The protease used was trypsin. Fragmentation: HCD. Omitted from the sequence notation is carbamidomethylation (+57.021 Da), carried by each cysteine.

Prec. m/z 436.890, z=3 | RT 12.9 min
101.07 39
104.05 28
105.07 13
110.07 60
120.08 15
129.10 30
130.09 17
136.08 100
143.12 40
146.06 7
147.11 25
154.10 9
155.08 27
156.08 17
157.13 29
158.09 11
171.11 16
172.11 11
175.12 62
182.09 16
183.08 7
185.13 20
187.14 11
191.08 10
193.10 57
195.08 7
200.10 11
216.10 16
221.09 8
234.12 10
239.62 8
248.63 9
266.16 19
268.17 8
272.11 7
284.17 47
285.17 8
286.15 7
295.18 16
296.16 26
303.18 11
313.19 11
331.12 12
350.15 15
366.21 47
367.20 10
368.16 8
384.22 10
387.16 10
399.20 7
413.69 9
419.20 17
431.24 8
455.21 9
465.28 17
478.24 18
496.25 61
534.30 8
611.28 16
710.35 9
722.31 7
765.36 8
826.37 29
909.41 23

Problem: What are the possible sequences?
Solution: QALAVSQDPDHK
Estimated probability: 0.99

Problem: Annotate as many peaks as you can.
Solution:
m/z 101.07: a1
m/z 110.07: Imm-H
m/z 129.10: y1-H2O
m/z 130.09: y1-NH3
m/z 143.12: internal AV-CO
m/z 147.11: y1
m/z 157.13: internal AL-CO
m/z 171.11: internal AV
m/z 172.11: a2
m/z 182.09: b2-H2O
m/z 183.08: b2-NH3
m/z 185.13: internal AL
m/z 200.10: b2
m/z 216.10: internal SQ
m/z 239.62: y4-H2O^2+
m/z 248.63: y4^2+
m/z 266.16: y2-H2O
m/z 284.17: y2
m/z 295.18: b3-H2O
m/z 296.16: b3-NH3
m/z 313.19: b3
m/z 331.12: internal SQD
m/z 350.15: internal PDH
m/z 366.21: b4-H2O
m/z 367.20: b4-NH3
m/z 384.22: b4
m/z 399.20: y3
m/z 413.69: y7^2+
m/z 465.28: b5-H2O
m/z 478.24: y4-H2O
m/z 496.25: y4
m/z 611.28: y5
m/z 722.31: y6-NH3
m/z 826.37: y7

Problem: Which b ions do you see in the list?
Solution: b2, b3 and b4.

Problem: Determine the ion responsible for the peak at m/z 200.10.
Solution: m/z 200.10 is identified as b2, representing the first 2 residues (QA), charge 1+.

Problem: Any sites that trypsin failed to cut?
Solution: There are none.

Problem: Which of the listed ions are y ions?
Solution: y1, y2, y3, y4, y5 and y7.